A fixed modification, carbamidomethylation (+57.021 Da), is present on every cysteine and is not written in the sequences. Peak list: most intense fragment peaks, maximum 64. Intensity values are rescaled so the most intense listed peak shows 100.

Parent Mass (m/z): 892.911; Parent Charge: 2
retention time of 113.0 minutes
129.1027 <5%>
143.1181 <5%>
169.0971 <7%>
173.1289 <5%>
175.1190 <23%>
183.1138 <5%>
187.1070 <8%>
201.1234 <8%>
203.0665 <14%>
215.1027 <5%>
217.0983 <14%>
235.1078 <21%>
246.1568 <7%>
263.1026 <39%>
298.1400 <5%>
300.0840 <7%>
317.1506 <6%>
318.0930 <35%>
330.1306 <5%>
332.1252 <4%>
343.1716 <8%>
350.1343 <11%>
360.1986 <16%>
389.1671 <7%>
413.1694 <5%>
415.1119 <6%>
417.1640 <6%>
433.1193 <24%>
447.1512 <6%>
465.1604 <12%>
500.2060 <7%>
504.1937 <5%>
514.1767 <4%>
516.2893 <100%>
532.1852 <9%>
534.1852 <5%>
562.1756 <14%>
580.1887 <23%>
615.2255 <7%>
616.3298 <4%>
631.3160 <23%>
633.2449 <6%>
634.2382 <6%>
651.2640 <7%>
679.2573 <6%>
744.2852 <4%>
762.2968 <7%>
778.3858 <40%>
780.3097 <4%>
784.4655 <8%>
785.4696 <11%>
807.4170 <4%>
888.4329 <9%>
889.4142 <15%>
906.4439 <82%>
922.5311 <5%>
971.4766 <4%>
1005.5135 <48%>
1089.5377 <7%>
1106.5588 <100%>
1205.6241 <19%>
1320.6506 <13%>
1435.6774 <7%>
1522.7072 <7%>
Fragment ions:
m/z 175.1190: y1
m/z 246.1568: y2
m/z 360.1986: y3
m/z 516.2893: y5
m/z 631.3160: y6
m/z 778.3858: y7
m/z 906.4439: y8
m/z 1005.5135: y9
m/z 1106.5588: y10
m/z 1205.6241: y11
m/z 1320.6506: y12
m/z 1435.6774: y13
m/z 1522.7072: y14
m/z 263.1026: b2
m/z 350.1343: b3
m/z 465.1604: b4
m/z 580.1887: b5
m/z 679.2573: b6
m/z 780.3097: b7
m/z 343.1716: y3-NH3
m/z 888.4329: y8-H2O
m/z 889.4142: y8-NH3
m/z 1089.5377: y10-NH3
m/z 332.1252: b3-H2O
m/z 447.1512: b4-H2O
m/z 562.1756: b5-H2O
m/z 762.2968: b7-H2O
m/z 235.1078: a2
m/z 651.2640: a6
m/z 173.1289: int(VT-CO)
m/z 183.1138: int(VT-H2O)
m/z 187.1070: int(DV-CO)
m/z 201.1234: int(VT)
m/z 203.0665: int(DS)
m/z 215.1027: int(DV)
m/z 300.0840: int(DSD-H2O)
m/z 318.0930: int(DSD)
m/z 330.1306: int(DDV)
m/z 417.1640: int(SDDV)
m/z 433.1193: int(DSDD)
Proposed peptide: FDSDDVTVQFDGVNAR
Assignment confidence: 99%
Alternatives: n/a
Formula: C76H113N21O29
Calculated monoisotopic mass: 1783.8013 Da
Intensity explained: 84%
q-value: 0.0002
Protein: Vitellogenin-6 (vit-6, P18948)
Location: 1449-1464
Organism: Caenorhabditis elegans
Precursor neutral mass: 1783.807 Da

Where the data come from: Species listed for the study: Caenorhabditis elegans and Homo sapiens. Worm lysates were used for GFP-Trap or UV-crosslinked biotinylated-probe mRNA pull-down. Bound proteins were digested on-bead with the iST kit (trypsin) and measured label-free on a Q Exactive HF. The sample was digested using trypsin. These are HCD spectra acquired on Q Exactive HF.